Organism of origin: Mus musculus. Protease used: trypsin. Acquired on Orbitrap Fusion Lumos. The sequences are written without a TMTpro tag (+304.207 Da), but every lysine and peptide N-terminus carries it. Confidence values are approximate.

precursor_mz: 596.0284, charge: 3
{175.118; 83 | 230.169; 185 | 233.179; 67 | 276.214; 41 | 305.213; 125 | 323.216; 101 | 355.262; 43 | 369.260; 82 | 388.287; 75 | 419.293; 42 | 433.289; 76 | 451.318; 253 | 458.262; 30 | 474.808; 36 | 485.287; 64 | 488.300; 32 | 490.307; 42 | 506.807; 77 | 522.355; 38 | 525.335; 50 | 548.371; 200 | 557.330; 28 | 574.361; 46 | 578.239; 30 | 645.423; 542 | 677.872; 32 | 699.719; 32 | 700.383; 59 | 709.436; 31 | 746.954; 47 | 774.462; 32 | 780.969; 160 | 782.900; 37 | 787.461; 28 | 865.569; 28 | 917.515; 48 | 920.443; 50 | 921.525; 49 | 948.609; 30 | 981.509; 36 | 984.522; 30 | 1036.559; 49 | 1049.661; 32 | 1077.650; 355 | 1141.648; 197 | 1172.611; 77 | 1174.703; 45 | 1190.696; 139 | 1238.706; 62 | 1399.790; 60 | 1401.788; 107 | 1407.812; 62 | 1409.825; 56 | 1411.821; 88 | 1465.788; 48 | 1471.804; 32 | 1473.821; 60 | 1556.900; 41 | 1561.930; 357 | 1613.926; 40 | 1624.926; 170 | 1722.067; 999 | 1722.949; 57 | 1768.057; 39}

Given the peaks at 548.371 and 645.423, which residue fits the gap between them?
Spacing 97.052 -> proline (P), residue mass 97.053.

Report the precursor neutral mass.
The value is 1785.063 Da, the product of (m/z − 1.00728) and 3.

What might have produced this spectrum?
1) KGAM(ox)EPPK, probability 99%

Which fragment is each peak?
451.318 y(1), 548.371 y(2), 645.423 y(3), 323.216 y(3)++, 774.462 y(4), 369.260 b(1)++, 865.569 b(3), 433.289 b(3)++, 506.807 b(4)++, 1141.648 b(5), 1238.706 b(6), 948.609 b(4)-CH4SO, 1077.650 b(5)-CH4SO, 1174.703 b(6)-CH4SO, 305.213 whole tag

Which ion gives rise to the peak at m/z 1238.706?
m/z 1238.706 is assigned as b(6), that is, the first 6 residues (KGAMEP), charge 1+.